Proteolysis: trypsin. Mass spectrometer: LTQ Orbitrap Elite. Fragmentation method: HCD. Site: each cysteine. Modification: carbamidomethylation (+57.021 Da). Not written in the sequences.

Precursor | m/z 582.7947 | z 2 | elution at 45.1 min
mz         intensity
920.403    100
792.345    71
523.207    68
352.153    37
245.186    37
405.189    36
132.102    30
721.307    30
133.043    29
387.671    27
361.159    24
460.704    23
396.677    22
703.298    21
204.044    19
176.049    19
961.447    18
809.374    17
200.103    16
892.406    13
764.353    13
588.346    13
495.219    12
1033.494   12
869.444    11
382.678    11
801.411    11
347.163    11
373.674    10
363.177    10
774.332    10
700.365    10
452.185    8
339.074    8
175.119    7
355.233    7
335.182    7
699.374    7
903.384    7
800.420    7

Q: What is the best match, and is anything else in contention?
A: AGPHCPTAQLI [almost certain]

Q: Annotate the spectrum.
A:
132.10  y1
245.19  y2
363.18  b4
523.21  b5
721.31  b7
361.16  b7^2
792.35  b8
396.68  b8^2
920.40  b9
460.70  b9^2
1033.49  b10
355.23  y3-H2O
703.30  b7-H2O
352.15  b7-H2O^2
774.33  b8-H2O
387.67  b8-H2O^2
903.38  b9-NH3
335.18  a4
764.35  a8
892.41  a9
200.10  int. AQ
133.04  immonium C(cam)

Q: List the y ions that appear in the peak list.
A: y1 and y2.

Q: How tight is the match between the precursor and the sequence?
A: Theory gives m/z 582.7951; the error is then -0.8 ppm.

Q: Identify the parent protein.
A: Platelet factor 4 variant (PF4V1, P10720), residues 66 to 76 (not unique: other genes encoding it, 1).

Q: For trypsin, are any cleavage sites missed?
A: None present.